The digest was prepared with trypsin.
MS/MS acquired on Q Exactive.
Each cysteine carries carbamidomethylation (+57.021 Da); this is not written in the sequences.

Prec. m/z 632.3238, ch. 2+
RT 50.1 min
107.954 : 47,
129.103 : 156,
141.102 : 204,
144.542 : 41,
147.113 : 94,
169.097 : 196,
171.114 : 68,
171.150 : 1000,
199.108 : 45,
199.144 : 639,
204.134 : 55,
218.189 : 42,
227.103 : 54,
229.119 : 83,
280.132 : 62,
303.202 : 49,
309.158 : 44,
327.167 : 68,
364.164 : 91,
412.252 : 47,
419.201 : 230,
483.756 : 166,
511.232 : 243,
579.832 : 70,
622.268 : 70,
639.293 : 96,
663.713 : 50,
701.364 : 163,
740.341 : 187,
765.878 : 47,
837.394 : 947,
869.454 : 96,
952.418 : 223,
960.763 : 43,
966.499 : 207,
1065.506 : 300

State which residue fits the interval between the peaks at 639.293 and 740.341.
The two peaks differ by 101.048; this matches threonine (T), residue mass 101.048.

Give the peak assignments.
147.113	y1 +K
204.134	y2 +G
364.164	y3 +C
511.232	y4 +F
639.293	y5 +Q
740.341	y6 +T
837.394	y7 +P
419.201	y7²⁺
952.418	y8 +D
1065.506	y9 +I
199.144	b2 +VV
129.103	y1-H2O
622.268	y5-NH3
171.150	a2
171.114	PT-CO internal
199.108	PT internal
229.119	ID internal
309.158	PTQ-H2O internal
327.167	PTQ internal

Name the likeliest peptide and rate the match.
- VVIDPTQFCGK (confidence 0.99)

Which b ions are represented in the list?
b2.

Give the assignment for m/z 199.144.
m/z 199.144 corresponds to b2, i.e. the first 2 residues (VV), charge 1+.

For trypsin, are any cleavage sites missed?
None present.